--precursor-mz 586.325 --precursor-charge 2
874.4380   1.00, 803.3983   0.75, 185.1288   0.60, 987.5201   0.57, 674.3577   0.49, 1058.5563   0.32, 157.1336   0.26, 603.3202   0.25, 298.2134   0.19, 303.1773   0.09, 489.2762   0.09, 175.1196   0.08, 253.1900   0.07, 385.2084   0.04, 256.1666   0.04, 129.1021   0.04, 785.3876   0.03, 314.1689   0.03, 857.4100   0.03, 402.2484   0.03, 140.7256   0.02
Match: IALAEANSVGAR (99%)
PTMs: none; Chemical formula: C49H86N16O17; Calculated monoisotopic mass: 1170.6357 Da; Matched intensity: 98%; Bonds covered: 10 of 11; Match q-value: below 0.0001; Observed mass: 1170.635 Da; Residues whose order the peaks leave open: G10-A11
Labelled peaks:
m/z 157.1336: a2
m/z 175.1196: y1
m/z 185.1288: b2
m/z 256.1666: internal ALA
m/z 298.2134: b3
m/z 303.1773: y3
m/z 314.1689: internal LAE
m/z 385.2084: internal ALAE
m/z 402.2484: y4
m/z 489.2762: y5
m/z 603.3202: y6
m/z 674.3577: y7
m/z 785.3876: y8-H2O
m/z 803.3983: y8
m/z 857.4100: y9-NH3
m/z 874.4380: y9
m/z 987.5201: y10
m/z 1058.5563: y11

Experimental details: The study covers Spodoptera frugiperda and Trichoplusia ni. Sample details: strain: High Five; material: cells; extract: tryptic peptides, high pH reversed-phase prefractionated; method: MaxQuant Andromeda peak list, HCD FTMS. Proteins were digested with trypsin. Fragments with a clear isotope pattern were recalculated as singly charged ions.